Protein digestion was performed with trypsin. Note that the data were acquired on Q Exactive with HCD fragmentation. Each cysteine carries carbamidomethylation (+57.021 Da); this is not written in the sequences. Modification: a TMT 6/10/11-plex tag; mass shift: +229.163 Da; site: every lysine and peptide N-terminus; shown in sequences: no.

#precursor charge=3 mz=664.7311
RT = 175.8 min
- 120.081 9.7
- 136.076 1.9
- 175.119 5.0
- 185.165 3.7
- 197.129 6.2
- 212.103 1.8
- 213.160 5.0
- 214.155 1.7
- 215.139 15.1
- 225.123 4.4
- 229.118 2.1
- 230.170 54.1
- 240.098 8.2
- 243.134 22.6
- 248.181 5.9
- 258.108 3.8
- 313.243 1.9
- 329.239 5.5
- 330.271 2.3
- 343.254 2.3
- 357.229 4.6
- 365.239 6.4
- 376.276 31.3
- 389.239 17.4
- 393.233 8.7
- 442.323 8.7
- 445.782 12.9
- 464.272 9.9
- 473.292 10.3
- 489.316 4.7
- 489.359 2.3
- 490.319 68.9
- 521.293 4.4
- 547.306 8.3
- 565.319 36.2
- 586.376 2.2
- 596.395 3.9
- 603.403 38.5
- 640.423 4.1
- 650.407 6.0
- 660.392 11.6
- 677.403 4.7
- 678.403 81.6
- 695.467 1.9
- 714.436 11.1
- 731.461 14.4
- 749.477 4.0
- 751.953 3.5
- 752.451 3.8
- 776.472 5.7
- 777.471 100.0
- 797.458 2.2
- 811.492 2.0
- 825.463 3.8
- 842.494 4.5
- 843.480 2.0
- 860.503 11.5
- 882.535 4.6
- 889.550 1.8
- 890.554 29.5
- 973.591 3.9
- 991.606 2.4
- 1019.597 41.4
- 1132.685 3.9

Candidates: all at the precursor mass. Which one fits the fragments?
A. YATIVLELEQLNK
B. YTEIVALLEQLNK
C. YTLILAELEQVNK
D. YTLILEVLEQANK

The answer is A. b and y ion matches: 15 for A, 9 for B, 3 for C and 3 for D.

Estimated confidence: 99%
Fragment ions: 777.471 b5+, 678.403 b4+, 490.319 y2+, 230.170 intact tag, 1019.597 b7+, 603.403 y3+, 565.319 b3+, 376.276 y1+, 890.554 b6+, 243.134 internal LE, 215.139 internal TI, 731.461 y4+, 660.392 b4-H2O+, 860.503 y5+, 714.436 y10++, 473.292 y2-NH3+, 464.272 b2+, 393.233 b1+, 547.306 b3-H2O+, 240.098 internal EQ-H2O, 365.239 a1+, 197.129 internal TI-H2O, 650.407 a4+, 213.160 internal IV, 842.494 y5-H2O+, 225.123 internal LE-H2O, 749.477 a5+, 1132.685 b8+, 973.591 y6+, 258.108 internal EQ, 185.165 internal IV-CO, 991.606 a7+, 586.376 y3-NH3+, 843.480 y5-NH3+, 136.076 imm. Y